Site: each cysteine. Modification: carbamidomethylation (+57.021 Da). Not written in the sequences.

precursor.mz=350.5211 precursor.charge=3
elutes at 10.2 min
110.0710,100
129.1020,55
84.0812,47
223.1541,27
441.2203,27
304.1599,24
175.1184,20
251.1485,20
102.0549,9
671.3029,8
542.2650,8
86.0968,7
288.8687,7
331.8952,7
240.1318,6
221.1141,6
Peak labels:
  84.0812 Imm-K-NH3
  86.0968 Imm-L/I
  102.0549 Imm-E
  110.0710 Imm-H
  175.1184 y1+
  221.1141 y3++
  223.1541 a2+
  251.1485 b2+
  304.1599 y2+
  441.2203 y3+
  542.2650 y4+
  671.3029 y5+
Top candidate: HIKETHER
Estimated confidence: 0.99
PTMs: none | Formula: C44H72N16O14 | Monoisotopic mass: 1048.5414 Da | Intensity explained: 80% | Cleavages seen: 6 of 7 | Protein's organism: Mus musculus

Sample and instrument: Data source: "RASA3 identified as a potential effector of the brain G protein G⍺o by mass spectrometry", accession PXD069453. The sample was sourced from Mus musculus. Sample conditions: material: whole brain lysate immunoprecipitate; treatment: control IgG IP; extract: gel plug in-gel tryptic digest. The proteins had been digested by trypsin. Data acquired on Q Exactive Plus.